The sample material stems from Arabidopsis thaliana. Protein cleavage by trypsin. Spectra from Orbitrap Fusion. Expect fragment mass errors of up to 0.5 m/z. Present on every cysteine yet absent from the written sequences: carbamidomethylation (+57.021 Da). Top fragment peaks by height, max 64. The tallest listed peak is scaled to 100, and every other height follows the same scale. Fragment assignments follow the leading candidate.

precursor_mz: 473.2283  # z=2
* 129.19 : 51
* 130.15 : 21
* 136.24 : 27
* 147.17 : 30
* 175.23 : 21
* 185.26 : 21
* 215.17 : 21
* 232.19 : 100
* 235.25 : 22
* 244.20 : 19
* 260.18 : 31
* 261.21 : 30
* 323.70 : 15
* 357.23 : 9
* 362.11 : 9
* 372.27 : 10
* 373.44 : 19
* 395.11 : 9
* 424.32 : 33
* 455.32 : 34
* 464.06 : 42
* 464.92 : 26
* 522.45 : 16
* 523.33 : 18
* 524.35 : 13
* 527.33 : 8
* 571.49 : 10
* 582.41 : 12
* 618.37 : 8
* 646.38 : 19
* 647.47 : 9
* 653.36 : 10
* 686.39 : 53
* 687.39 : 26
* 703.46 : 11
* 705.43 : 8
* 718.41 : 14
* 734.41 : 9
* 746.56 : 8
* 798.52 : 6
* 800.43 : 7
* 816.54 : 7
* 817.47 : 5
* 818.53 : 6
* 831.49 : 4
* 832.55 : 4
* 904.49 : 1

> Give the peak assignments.
129.19,y1-H2O
136.24,Imm-Y
147.17,y1
232.19,a2
244.20,y2-NH3
260.18,b2
261.21,y2
395.11,a3
424.32,y3
464.06,precursor-H2O++
523.33,y4
686.39,y5
687.39,y5 iso1

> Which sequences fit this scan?
CVYVYNK
P(correct): 98%
Other candidates: none found

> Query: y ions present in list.
y1, y2, y3, y4 and y5.

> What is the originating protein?
Developmentally-regulated G-protein 1 (DRG1, Q9LQK0), residues 241 to 247 (other genes whose proteins hold it: 6).